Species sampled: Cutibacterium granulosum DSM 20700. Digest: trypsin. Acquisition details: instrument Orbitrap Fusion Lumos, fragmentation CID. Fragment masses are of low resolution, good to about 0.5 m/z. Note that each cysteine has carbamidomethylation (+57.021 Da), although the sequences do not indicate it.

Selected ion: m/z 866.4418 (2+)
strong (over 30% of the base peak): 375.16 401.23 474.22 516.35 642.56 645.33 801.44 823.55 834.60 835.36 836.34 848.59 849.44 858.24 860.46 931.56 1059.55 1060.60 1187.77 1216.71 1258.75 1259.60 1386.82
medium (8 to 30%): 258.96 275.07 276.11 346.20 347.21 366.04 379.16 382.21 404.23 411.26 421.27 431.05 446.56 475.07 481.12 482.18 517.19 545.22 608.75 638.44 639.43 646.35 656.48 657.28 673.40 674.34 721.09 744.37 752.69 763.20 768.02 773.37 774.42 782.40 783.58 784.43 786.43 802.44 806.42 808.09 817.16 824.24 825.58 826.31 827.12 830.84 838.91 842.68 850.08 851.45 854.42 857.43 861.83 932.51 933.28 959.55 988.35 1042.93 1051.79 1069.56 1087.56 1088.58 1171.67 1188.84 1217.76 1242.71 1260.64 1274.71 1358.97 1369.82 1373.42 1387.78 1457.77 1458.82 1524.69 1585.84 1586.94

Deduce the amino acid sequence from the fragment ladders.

The precursor sits at m/z 866.4418 with charge 2+, so the neutral mass is 1730.869 Da.

y ions read from the C-terminal end; the starting point is water plus a proton (19.018):
y2 275.07: +256.05 = perhaps K/Q + K/Q
y3 346.20: +71.13 = A
y5 516.35: +170.15 = a gap that could be A + V, or G + L/I
y6 645.33: +128.98 = E
y7 773.37: +128.04 = K/Q
y8 860.46: +87.09 = S
y9 931.56: +71.10 = A
y10 1059.55: +127.99 = K/Q
y11 1187.77: +128.22 = K/Q
y12 1258.75: +70.98 = A
Last y ion to whole peptide (MH+): 473.13 = an unread stretch

b ladder (N-terminus first), start = proton (1.007):
b(n) 375.16: +374.15 = an unread stretch
b(n) 474.22: +99.06 = V
b(n) 545.22: +71.00 = A
b(n) 673.40: +128.18 = K/Q
b(n) 801.44: +128.04 = K/Q
b(n) 959.55: +158.11 = a gap that could be A + S, or G + T
b(n) 1087.56: +128.01 = K/Q
b(n) 1216.71: +129.15 = E
b(n) 1386.82: +170.11 = a gap that could be A + V, or G + L/I
b(n) 1457.77: +70.95 = A
b(n) 1585.84: +128.07 = K/Q
The last b ion falls 128.03 short of MH+ minus water, which corresponds to K/Q

Combined: [gap 374.15]VA(K/Q)(K/Q)AS(K/Q)E[gap 170.11]A(K/Q)(K/Q). These steps give only the mass of each gap.

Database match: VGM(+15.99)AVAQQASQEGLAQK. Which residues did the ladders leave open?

374.15 Da is VGM(+15.99)A, whose residues add up to 374.162.
170.11 Da is GL, whose residues add up to 170.106.
Peptide mass: 1730.862 Da (calculated).

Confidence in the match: 99%
Ions assigned: 275.07 (y2), 346.20 (y3), 375.16 (b4), 431.05 (y8^2), 474.22 (b5), 475.07 (b5 isotope), 516.35 (y5), 517.19 (y5 isotope), 545.22 (b6), 645.33 (y6), 646.35 (y6 isotope), 656.48 (b7-NH3), 673.40 (b7), 773.37 (y7), 774.42 (y7 isotope), 784.43 (b8-NH3), 801.44 (b8), 802.44 (b8 isotope), 817.16 (y16^2), 854.42 (b9-H2O), 857.43 (p-H2O^2), 860.46 (y8), 931.56 (y9), 932.51 (y9 isotope), 959.55 (b10), 1059.55 (y10), 1060.60 (y10 isotope), 1069.56 (b11-H2O), 1087.56 (b11), 1088.58 (b11 isotope), 1187.77 (y11), 1188.84 (y11 isotope), 1216.71 (b12), 1217.76 (b12 isotope), 1258.75 (y12), 1259.60 (y12 isotope), 1386.82 (b14), 1387.78 (b14 isotope), 1457.77 (b15), 1585.84 (b16)